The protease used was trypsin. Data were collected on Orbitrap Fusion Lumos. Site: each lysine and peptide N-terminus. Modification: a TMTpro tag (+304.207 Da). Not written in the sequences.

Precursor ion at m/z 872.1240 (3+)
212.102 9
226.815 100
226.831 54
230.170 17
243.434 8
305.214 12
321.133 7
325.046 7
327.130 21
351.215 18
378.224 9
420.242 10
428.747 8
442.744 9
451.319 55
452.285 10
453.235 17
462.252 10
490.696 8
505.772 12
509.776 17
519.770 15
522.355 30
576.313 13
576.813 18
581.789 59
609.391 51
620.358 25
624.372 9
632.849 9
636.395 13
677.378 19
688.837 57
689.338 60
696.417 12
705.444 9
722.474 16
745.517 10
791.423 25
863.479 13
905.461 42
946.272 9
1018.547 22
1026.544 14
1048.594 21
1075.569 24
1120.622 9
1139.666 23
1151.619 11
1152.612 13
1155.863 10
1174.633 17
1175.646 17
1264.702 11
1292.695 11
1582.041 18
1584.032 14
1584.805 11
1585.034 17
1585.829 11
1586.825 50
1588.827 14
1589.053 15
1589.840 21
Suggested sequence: DTVGNNIGVYDNPNDLSAK (confidence 0.99)
Molecular formula: C100[13C]14H182N26[15N]4O39
Monoisotopic mass: 2613.3532 Da
Explained intensity: 32%
Cleavages seen: 13 of 18
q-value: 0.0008
Neutral mass: 2613.350 Da
Fragment matches: y1 (451.319), y2 (522.355), y3 (609.391), y4 (722.474), y7 (1048.594), b1 (420.242), b3 (620.358), b4 (677.378), b5 (791.423), b6 (905.461), b7 (1018.547), b8 (1075.569), b9 (1174.633), y4-NH3 (705.444), int. DNP (327.130), intact tag (305.214), b9+i (1175.646)